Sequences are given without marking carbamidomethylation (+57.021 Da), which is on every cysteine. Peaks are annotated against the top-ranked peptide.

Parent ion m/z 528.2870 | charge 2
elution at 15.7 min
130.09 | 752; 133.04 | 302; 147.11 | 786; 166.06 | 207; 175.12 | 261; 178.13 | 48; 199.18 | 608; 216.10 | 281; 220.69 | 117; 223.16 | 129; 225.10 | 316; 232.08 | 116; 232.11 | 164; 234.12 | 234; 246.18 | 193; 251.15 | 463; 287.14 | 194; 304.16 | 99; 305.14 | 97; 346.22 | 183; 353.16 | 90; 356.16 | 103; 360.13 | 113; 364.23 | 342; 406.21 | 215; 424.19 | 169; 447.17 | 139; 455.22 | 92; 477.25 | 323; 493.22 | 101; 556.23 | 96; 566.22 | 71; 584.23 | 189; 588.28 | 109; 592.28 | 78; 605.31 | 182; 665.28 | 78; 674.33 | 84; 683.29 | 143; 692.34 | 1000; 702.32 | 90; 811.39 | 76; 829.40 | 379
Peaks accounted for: y1+ +K at 147.11; y2+ +V at 246.18; y3+ +C at 406.21; y4+ +A at 477.25; y5+ +Q at 605.31; y6+ +S at 692.34; y7+ +H at 829.40; b3+ +ILH at 364.23; y1-NH3+ at 130.09; y5-NH3+ at 588.28; y6-H2O+ at 674.33; y7-H2O+ at 811.39; b3-H2O+ at 346.22; a2+ at 199.18; internal-SQ at 216.10; internal-LH-CO at 223.16; internal-HS at 225.10; internal-AC at 232.08; internal-LH at 251.15; internal-SQA at 287.14; internal-HSQ at 353.16; internal-QAC at 360.13; internal-HSQA at 424.19; internal-SQAC at 447.17; C(cam) immonium at 133.04
Peptide: ILHSQACVK (prob. 0.99)
Mods: only the fixed ones | Chemical formula: C45H78N14O13S | Mass error: +0.1 ppm | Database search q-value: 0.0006 | Species: Equus caballus | Observed mass: 1054.559 Da | Termini: one end was not made by the enzyme

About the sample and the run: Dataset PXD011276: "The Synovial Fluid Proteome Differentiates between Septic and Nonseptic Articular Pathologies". organism=Equus caballus. Experimental condition: material: synovial fluid; health: osteoarthritis; extract: ProteoMiner low-abundance protein enrichment, on-bead tryptic digest. Digest: trypsin. Data were collected on Q Exactive.